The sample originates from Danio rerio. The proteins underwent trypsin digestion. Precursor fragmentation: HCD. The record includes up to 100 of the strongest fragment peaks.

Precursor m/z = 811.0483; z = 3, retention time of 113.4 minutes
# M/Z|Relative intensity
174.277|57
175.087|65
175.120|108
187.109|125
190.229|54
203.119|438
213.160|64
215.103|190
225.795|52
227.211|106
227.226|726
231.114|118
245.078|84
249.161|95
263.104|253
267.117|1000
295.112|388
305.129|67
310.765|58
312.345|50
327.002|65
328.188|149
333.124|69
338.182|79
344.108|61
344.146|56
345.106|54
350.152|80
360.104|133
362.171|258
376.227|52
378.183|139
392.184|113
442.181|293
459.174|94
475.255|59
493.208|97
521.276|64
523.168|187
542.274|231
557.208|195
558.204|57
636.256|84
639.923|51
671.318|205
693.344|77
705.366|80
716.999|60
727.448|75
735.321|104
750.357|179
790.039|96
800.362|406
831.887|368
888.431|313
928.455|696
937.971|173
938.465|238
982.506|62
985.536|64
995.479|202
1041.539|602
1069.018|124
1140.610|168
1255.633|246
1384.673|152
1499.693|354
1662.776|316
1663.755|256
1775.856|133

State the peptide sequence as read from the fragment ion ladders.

The neutral mass calculated from the precursor m/z 811.0483 and charge 3+ is 2430.123 Da.

In the y series, reading runs from the C-terminus and begins at water plus a proton (19.018):
y1 175.120: +156.102 = R
y2 338.182: +163.062 = Y
y4 542.274: +204.092 = a gap, perhaps F + G
y5 671.318: +129.044 = E
y6 800.362: +129.044 = E
y7 928.455: +128.093 = K
y8 1041.539: +113.084 = L/I
y9 1140.610: +99.071 = V
y10 1255.633: +115.023 = D
y11 1384.673: +129.040 = E
y12 1499.693: +115.020 = D
y13 1662.776: +163.083 = Y
y14 1775.856: +113.080 = L/I
From: last y ion; to: whole peptide (MH+); difference: 655.27 = an open gap

b ions, from the N-terminus, starting at a proton (1.007):
b2 295.112: +294.105 = a gap, perhaps F + M(+15.99), or M + Y
b3 442.181: +147.069 = F
b4 557.208: +115.027 = D

b 557.208 plus y 1775.856 differs from the neutral mass plus two protons by 99.07 = V

Putting the steps together: (294.105 Da)FDVLYDEDVLKEE(204.092 Da)YR. This is not a full sequence. L = Leu or Ile.

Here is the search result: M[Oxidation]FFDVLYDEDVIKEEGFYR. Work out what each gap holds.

294.105 = M[Oxidation]F (calculated 294.104)
204.092 = GF (calculated 204.090)
Its calculated mass is 2430.109 Da, and the precursor gives 2430.123.

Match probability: 0.99
Ion assignments: [(175.120, "y1"), (187.109, "DV-CO internal"), (213.160, "VL internal"), (215.103, "DV internal"), (231.114, "b2-CH4SO"), (245.078, "DE internal"), (263.104, "FD internal"), (267.117, "a2"), (295.112, "b2"), (328.188, "DVL internal"), (338.182, "y2"), (344.146, "EDV internal"), (360.104, "DED internal"), (362.171, "FDV internal"), (376.227, "VLY internal"), (378.183, "b3-CH4SO"), (392.184, "LYD internal"), (442.181, "b3"), (459.174, "DEDV internal"), (475.255, "FDVL internal"), (493.208, "b4-CH4SO"), (521.276, "y8²⁺"), (523.168, "YDED internal"), (542.274, "y4"), (557.208, "b4"), (671.318, "y5"), (705.366, "b6-CH4SO"), (750.357, "y12²⁺"), (800.362, "y6"), (831.887, "y13²⁺"), (888.431, "y14²⁺"), (928.455, "y7"), (937.971, "y15²⁺"), (938.465, "y15²⁺ isotope"), (995.479, "y16²⁺"), (1041.539, "y8"), (1069.018, "y17²⁺"), (1140.610, "y9"), (1255.633, "y10"), (1384.673, "y11"), (1499.693, "y12"), (1662.776, "y13"), (1775.856, "y14")]